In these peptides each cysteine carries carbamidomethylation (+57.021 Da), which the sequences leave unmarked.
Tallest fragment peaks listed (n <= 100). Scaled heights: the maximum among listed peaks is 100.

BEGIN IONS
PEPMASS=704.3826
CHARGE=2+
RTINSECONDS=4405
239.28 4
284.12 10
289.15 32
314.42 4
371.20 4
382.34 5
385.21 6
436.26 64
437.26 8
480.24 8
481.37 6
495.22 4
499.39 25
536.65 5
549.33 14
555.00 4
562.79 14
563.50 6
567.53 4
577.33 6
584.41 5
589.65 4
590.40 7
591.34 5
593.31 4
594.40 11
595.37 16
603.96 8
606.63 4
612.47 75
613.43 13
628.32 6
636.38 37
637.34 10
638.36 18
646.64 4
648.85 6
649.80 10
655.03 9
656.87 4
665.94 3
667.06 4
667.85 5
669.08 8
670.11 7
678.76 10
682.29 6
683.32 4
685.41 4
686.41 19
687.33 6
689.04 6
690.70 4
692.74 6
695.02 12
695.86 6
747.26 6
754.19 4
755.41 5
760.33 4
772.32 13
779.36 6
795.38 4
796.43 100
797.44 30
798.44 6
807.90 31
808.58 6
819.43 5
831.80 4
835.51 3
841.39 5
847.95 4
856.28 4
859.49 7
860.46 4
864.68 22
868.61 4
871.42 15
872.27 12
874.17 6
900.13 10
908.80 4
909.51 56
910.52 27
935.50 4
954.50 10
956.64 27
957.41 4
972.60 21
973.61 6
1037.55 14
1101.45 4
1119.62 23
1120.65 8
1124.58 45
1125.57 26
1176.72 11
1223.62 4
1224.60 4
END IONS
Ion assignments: 289.15 y3 +GGR; 436.26 y4 +F; 549.33 y5 +L; 636.38 y6 +S; 796.43 y7 +C; 909.51 y8 +I; 1037.55 y9 +Q; 1124.58 y10 +S; 562.79 y10(2+); 1223.62 y11 +V; 669.08 y12(2+) +L; 284.12 b3 +ALV; 371.20 b4 +S; 499.39 b5 +Q; 772.32 b7 +IC; 859.49 b8 +S; 972.60 b9 +L; 1119.62 b10 +F; 1176.72 b11 +G; 779.36 y7-NH3; 594.40 b6-H2O; 595.37 b6-NH3; 755.41 b7-NH3; 841.39 b8-H2O; 954.50 b9-H2O; 584.41 a6; 612.47 b6 or y11(2+); 437.26 y4 iso1; 637.34 y6 iso1; 797.44 y7 iso1; 860.46 b8 iso1; 910.52 y8 iso1; 973.61 b9 iso1; 1120.65 b10 iso1; 1125.57 y10 iso1
Peptide matches:
1) ALVSQICSLFGGR, 0.99
Monoisotopic mass: 1406.7340 Da | Cleavages seen: 11 of 12 | Precursor neutral mass: 1406.751 Da

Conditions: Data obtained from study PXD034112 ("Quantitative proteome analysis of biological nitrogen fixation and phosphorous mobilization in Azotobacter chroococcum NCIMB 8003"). Conditions of this sample: organism: Azotobacter chroococcum; strain: NCIMB 8003; material: cells. Protease used: trypsin. Note that the data were acquired on Orbitrap Fusion with CID fragmentation. Low-resolution MS/MS; allow 0.5 m/z on fragment masses.